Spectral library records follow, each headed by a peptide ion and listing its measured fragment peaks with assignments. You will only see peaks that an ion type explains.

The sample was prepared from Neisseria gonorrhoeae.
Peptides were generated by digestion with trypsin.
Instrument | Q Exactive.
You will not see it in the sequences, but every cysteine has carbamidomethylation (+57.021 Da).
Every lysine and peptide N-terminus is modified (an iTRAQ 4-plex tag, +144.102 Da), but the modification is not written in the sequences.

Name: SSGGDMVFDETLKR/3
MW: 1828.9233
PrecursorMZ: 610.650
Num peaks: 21
120.08 19 Imm-F
145.11 27 cleaved tag
175.12 20 y1
204.15 6 a1
232.14 8 b1
317.11 5 internal-SGGD
526.80 8 y7^2
548.24 100 b5
661.45 23 y4
679.28 42 b6
772.48 14 y5-18
778.35 14 b7
790.49 55 y5
888.49 6 y6-17
905.52 25 y6
1035.56 8 y7-17
1040.45 5 b9
1052.59 46 y7
1151.66 16 y8
1282.70 14 y9
1598.80 11 y13
Confidence: 99%